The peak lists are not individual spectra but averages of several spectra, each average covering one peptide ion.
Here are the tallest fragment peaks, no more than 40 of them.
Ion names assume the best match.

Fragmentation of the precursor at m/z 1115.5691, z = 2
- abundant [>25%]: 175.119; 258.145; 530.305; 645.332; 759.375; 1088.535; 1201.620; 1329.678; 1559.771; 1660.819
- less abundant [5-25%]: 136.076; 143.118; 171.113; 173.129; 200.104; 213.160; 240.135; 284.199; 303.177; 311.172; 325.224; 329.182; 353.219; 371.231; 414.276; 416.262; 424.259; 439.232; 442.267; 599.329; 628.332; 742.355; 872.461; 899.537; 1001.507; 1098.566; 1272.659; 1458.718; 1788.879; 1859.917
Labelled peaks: 175.119 -> y1, 303.177 -> y2, 416.262 -> y3, 530.305 -> y4, 645.332 -> y5, 759.375 -> y6, 872.461 -> y7, 1001.507 -> y8, 1088.535 -> y9, 1201.620 -> y10, 1272.659 -> y11, 1329.678 -> y12, 1458.718 -> y13, 1559.771 -> y14, 1660.819 -> y15, 1788.879 -> y16, 1859.917 -> y17, 171.113 -> b2, 258.145 -> b3, 371.231 -> b4, 442.267 -> b5, 742.355 -> y6-NH3, 240.135 -> b3-H2O, 353.219 -> b4-H2O, 424.259 -> b5-H2O, 143.118 -> a2, 414.276 -> a5, 200.104 -> int(AQ), 329.182 -> int(GALS)
Best match: GISLAQTTEGALSEINN[+0.9840]NLQR (90%); else GISLAQTTEGALSEINNN[+0.9840]LQR (10%)
The doubt is over which residue is modified.
Elemental formula: C92H156N28O36 | Monoisotopic mass: 2229.1237 Da

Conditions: Species of origin: Escherichia coli. Acquired with HCD fragmentation.